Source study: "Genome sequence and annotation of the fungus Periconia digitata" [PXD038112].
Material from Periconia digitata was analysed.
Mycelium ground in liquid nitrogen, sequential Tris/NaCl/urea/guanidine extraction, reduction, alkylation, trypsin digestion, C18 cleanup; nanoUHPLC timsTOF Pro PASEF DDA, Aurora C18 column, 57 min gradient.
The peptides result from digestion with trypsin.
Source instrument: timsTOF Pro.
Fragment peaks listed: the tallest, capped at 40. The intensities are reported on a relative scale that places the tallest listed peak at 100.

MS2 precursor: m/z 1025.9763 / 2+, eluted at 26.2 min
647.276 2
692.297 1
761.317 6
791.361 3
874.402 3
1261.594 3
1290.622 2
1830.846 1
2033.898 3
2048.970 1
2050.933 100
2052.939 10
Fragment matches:
m/z 647.276: y6
m/z 692.297: b7
m/z 761.317: y8
m/z 791.361: b8
m/z 874.402: y9
m/z 1290.622: b13
m/z 1830.846: y19
m/z 2050.933: prec
Leading candidate: GYSQGAQVTGDILGGPGGC(+57.02)EK
Confidence in the match: 0.90
Mods: carbamidomethylation on C19 | Chemical formula: C85H135N25O32S | Theoretical neutral mass: 2049.9426 Da | Precursor mass error: -2.2 ppm | Intensity explained: 87% | Protein: Cutinase (PDIGIT_LOCUS6033, A0A9W4UCT3) | Protein's organism: Periconia digitata